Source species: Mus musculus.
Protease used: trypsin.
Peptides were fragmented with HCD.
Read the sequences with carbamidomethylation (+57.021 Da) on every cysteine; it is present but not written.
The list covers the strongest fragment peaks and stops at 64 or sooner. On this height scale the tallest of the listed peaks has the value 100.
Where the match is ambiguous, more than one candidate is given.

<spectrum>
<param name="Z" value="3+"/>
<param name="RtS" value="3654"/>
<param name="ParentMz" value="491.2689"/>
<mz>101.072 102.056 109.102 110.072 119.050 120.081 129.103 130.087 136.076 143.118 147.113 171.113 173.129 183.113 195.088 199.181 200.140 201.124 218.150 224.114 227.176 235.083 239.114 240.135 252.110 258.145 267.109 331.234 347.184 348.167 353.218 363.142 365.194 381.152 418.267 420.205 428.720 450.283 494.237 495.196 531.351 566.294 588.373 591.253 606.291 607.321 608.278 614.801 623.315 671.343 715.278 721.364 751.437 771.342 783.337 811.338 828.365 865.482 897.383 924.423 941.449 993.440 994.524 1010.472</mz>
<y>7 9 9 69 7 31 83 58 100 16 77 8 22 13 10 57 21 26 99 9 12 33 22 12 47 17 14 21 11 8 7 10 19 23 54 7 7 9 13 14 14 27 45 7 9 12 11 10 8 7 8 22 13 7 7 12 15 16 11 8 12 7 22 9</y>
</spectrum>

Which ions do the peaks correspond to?
147.113 is y1 +K, 218.150 is y2 +A, 331.234 is y3 +I, 418.267 is y4 +S, 531.351 is y5 +L, 588.373 is y6 +G, 751.437 is y7 +Y, 865.482 is y8 +N, 994.524 is y9 +E, 566.294 is y10++ +H, 623.315 is y11++ +N, 227.176 is b2 +IL, 607.321 is b5 +NHE, 721.364 is b6 +N, 941.449 is b8 +YG, 129.103 is y1-H2O, 130.087 is y1-NH3, 200.140 is y2-H2O, 201.124 is y2-NH3, 614.801 is y11-NH3++, 671.343 is y12-NH3++, 924.423 is b8-NH3, 199.181 is a2, 143.118 is internal GL-CO, 171.113 is internal GL, 224.114 is internal NH-CO, 239.114 is internal HE-CO, 240.135 is internal GLS-H2O, 252.110 is internal NH, 258.145 is internal GLS, 267.109 is internal HE, 363.142 is internal NHE-H2O, 365.194 is internal LNH, 381.152 is internal NHE, 494.237 is internal LNHE, 495.196 is internal NHEN, 102.056 is imm E, 110.072 is imm H, 136.076 is imm Y

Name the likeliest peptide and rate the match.
ILNHENYGLSIAK (99%)

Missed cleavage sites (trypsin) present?
Count: 0.

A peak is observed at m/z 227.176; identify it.
m/z 227.176 is assigned as b2, that is, the first 2 residues (IL), charge 1+.